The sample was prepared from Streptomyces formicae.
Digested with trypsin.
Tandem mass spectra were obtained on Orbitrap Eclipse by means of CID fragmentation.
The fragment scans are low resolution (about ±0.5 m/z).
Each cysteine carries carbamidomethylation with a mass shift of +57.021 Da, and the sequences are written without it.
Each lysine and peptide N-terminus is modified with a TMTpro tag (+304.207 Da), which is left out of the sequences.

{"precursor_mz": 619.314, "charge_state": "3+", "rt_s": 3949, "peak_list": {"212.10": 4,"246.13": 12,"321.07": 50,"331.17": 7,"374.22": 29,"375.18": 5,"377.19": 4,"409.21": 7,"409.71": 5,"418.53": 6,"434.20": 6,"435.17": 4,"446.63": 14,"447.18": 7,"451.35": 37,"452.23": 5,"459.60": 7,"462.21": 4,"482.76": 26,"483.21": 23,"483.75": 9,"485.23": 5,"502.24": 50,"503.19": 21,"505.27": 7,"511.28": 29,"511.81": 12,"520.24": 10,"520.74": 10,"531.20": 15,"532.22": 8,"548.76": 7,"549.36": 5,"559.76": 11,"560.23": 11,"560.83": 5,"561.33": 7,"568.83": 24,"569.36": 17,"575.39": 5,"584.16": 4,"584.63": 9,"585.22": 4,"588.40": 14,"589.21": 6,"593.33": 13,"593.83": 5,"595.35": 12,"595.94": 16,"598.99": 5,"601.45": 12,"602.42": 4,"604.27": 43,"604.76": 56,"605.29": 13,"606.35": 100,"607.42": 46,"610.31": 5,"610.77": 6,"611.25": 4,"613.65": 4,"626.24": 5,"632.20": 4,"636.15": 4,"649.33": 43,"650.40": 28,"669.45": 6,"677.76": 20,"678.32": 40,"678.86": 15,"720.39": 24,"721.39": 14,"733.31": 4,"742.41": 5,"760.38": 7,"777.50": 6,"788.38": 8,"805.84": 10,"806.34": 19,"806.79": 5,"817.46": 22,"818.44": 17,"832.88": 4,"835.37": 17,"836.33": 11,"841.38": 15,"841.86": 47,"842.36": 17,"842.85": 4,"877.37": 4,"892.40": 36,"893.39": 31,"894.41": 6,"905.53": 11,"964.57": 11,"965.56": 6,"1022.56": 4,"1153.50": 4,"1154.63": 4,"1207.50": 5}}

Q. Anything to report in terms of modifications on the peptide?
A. Modifications to report: none.

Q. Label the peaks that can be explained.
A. {"246.13": "y2", "374.22": "y3", "375.18": "y3 isotope", "434.20": "b1", "446.63": "y8^2", "482.76": "b7^2", "485.23": "y4-NH3", "502.24": "y4", "503.19": "y4 isotope", "505.27": "b2", "511.28": "b8^2 or y9-H2O^2", "520.74": "y9^2", "548.76": "y10^2", "559.76": "b9-H2O^2", "588.40": "b3-H2O", "589.21": "b3-H2O isotope", "595.35": "b10-H2O^2", "604.76": "b10^2", "606.35": "b3", "607.42": "b3 isotope", "649.33": "y5", "678.32": "b11^2", "720.39": "y6", "721.39": "y6 isotope", "760.38": "b5", "805.84": "b13^2", "817.46": "b6", "835.37": "y7", "836.33": "y7 isotope", "841.86": "b14^2", "892.40": "y8", "964.57": "b7", "965.56": "b7 isotope", "1153.50": "y11", "1207.50": "b10"}

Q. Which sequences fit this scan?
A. {"EATPGGFGDAFQQAR": "99%"}

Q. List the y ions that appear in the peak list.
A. y2, y3, y4, y5, y6, y7, y8, y9, y10 and y11.

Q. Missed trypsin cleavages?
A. It has none.